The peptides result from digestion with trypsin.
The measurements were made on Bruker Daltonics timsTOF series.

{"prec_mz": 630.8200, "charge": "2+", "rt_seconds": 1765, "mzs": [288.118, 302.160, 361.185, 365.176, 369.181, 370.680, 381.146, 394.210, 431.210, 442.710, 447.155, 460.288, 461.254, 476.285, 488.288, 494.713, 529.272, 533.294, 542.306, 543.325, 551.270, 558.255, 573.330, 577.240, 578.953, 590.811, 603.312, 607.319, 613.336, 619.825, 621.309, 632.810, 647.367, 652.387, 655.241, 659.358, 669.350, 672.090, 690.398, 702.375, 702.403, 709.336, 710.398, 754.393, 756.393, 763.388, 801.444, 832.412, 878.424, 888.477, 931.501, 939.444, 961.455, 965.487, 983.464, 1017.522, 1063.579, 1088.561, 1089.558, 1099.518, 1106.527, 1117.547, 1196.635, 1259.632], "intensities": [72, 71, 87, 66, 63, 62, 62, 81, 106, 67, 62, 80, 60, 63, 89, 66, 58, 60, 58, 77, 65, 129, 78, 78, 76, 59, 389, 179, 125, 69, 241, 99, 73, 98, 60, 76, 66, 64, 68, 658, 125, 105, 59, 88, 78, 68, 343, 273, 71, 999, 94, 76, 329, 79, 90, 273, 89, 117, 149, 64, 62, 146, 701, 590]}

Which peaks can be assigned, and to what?
m/z 288.118: int. AES
m/z 488.288: y4
m/z 603.312: y5
m/z 702.375: y6
m/z 801.444: y7
m/z 888.477: y8
m/z 1017.522: y9
m/z 1088.561: y10
m/z 1089.558: y10 M+1

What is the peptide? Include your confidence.
ATAESVVDAIER
Conf.: very strong
Lower-ranked matches: -